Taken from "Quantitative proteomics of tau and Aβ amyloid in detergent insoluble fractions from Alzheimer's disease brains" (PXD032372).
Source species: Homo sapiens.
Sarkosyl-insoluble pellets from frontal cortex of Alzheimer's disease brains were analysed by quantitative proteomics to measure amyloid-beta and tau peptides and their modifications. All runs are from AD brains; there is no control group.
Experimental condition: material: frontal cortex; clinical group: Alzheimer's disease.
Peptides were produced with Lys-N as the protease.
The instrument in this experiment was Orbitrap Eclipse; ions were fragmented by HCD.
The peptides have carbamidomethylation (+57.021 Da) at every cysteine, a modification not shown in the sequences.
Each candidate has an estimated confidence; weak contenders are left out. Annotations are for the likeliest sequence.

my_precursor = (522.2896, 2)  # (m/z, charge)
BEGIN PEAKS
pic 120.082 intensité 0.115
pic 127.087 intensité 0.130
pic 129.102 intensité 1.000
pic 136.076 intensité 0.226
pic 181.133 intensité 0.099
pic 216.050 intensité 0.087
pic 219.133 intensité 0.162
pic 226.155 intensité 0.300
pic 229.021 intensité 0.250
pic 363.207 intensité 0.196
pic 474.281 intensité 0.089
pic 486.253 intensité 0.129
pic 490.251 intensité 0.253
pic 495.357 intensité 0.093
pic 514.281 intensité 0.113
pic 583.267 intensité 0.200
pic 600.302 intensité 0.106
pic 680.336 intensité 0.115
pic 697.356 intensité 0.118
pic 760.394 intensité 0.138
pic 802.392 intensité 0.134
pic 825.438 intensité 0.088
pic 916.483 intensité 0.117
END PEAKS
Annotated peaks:
  219.133 y2
  486.253 b4
  583.267 b5-NH3
  600.302 b5
  680.336 b6-NH3
  697.356 b6
  802.392 y7
  825.438 b7
What it could be:
#1 KLEDNPKSL | 0.99
Mods: none
Chemical formula: C45H78N12O16
Calculated mass: 1042.5659 Da
Mass error: -1.2 ppm
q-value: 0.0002
Source protein: Elongation factor 1-alpha 2 (EEF1A2, Q05639)
Residues: 386-394
Precursor neutral mass: 1042.565 Da